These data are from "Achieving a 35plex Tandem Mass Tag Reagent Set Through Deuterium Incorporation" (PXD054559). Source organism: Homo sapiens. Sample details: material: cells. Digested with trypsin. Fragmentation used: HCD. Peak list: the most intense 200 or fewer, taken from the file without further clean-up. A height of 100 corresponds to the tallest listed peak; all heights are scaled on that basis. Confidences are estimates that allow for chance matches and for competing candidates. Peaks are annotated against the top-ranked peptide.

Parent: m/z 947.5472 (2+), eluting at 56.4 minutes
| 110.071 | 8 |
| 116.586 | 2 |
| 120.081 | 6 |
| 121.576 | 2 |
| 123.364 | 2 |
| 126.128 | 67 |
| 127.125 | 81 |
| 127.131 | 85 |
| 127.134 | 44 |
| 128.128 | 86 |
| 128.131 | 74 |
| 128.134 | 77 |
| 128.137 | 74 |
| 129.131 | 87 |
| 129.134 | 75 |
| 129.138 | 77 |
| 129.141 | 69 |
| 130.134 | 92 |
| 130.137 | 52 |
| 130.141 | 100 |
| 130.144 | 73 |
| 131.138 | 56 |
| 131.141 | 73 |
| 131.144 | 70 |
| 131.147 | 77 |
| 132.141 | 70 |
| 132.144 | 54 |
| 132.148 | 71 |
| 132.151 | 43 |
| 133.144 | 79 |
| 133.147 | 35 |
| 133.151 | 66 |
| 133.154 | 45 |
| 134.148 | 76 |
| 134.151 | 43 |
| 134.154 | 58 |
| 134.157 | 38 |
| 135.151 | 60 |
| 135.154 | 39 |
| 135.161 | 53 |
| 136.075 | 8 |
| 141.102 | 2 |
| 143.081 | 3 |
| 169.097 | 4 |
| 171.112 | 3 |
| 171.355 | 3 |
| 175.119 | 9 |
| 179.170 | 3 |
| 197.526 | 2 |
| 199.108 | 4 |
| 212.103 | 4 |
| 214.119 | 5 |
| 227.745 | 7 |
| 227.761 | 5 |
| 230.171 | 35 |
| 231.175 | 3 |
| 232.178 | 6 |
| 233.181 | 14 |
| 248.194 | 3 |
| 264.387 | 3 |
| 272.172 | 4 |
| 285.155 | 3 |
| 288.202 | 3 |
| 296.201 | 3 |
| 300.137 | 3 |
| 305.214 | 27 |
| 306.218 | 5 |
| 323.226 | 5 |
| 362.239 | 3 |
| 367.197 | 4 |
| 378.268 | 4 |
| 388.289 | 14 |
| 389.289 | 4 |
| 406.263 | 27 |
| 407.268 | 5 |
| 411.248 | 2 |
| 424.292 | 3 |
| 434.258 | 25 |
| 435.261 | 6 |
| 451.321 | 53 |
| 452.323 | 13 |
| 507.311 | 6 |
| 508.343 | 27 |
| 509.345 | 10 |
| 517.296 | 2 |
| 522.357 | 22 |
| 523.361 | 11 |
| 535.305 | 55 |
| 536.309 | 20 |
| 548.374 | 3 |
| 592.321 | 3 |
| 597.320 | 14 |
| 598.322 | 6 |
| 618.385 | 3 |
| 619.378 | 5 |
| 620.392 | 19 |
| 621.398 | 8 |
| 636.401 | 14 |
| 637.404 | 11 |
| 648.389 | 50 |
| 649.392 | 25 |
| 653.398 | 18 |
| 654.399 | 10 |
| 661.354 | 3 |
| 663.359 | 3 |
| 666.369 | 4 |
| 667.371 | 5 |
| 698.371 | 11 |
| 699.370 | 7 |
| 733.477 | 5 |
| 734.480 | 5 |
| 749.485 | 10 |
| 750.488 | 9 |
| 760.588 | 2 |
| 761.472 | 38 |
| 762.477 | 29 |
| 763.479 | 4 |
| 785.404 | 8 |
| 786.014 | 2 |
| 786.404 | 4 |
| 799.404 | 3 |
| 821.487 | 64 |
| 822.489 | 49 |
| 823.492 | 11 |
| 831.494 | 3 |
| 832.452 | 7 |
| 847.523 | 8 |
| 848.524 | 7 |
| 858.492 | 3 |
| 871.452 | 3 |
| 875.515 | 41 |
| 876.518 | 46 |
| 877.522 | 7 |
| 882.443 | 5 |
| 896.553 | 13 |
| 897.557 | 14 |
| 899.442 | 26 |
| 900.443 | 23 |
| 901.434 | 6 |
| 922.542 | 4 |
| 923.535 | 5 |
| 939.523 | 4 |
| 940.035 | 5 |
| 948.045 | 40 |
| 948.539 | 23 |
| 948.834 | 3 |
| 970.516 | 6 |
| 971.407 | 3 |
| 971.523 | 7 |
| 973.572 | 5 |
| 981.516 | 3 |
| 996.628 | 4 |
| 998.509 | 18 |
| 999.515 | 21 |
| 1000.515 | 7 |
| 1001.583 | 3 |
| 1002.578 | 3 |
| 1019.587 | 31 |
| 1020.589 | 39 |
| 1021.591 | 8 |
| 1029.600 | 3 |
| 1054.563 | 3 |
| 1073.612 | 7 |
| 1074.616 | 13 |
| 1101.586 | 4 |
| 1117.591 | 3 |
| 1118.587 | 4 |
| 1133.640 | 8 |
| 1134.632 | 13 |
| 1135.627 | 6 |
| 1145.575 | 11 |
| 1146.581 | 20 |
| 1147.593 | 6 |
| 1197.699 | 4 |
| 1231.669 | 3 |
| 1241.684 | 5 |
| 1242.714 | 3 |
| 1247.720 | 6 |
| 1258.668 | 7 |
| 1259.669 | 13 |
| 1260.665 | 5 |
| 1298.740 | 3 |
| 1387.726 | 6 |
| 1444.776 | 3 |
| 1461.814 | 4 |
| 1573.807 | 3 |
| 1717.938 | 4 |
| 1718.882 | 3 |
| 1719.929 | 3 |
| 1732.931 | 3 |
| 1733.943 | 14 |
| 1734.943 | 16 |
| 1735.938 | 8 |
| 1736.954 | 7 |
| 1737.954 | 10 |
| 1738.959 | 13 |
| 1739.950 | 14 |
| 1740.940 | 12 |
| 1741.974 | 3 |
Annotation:
451.321 → y1
522.357 → y2
653.398 → y3
821.487 → y5
922.542 → y6
1019.587 → y7
1133.640 → y8
406.263 → b1
535.305 → b2
648.389 → b3
761.472 → b4
875.515 → b5
1073.612 → b7
1001.583 → y7-H2O
517.296 → b2-H2O
858.492 → b5-NH3
378.268 → a1
507.311 → a2
620.392 → a3
733.477 → a4
847.523 → a5
300.137 → int(PAM)
367.197 → int(PTPA)
305.214 → whole tag
126.128 → tag reporter
127.125 → tag reporter
127.131 → tag reporter
127.134 → tag reporter
128.128 → tag reporter
128.131 → tag reporter
128.134 → tag reporter
128.137 → tag reporter
129.131 → tag reporter
129.134 → tag reporter
129.138 → tag reporter
129.141 → tag reporter
130.134 → tag reporter
130.137 → tag reporter
130.141 → tag reporter
130.144 → tag reporter
131.138 → tag reporter
131.141 → tag reporter
131.144 → tag reporter
131.147 → tag reporter
132.141 → tag reporter
132.144 → tag reporter
132.148 → tag reporter
132.151 → tag reporter
133.144 → tag reporter
133.147 → tag reporter
133.151 → tag reporter
133.154 → tag reporter
134.148 → tag reporter
134.151 → tag reporter
134.154 → tag reporter
134.157 → tag reporter
135.151 → tag reporter
135.154 → tag reporter
135.161 → tag reporter
306.218 → whole tag isotope
407.268 → b1 isotope
452.323 → y1 isotope
523.361 → y2 isotope
536.309 → b2 isotope
621.398 → a3 isotope
649.392 → b3 isotope
654.399 → y3 isotope
762.477 → b4 isotope
763.479 → b4 2nd isotope
822.489 → y5 isotope
823.492 → y5 2nd isotope
848.524 → a5 isotope
876.518 → b5 isotope
877.522 → b5 2nd isotope
1002.578 → y7-H2O isotope
1020.589 → y7 isotope
1021.591 → y7 2nd isotope
Top candidate: [TMTpro]-TEILNPTPAMAK[TMTpro] (confidence 90%)
Chemical formula: C72[13C]14H146N16[15N]4O24S; Monoisotopic mass: 1893.0891 Da; Intensity explained: 77%; Taxon: Homo sapiens; Precursor neutral mass: 1893.080 Da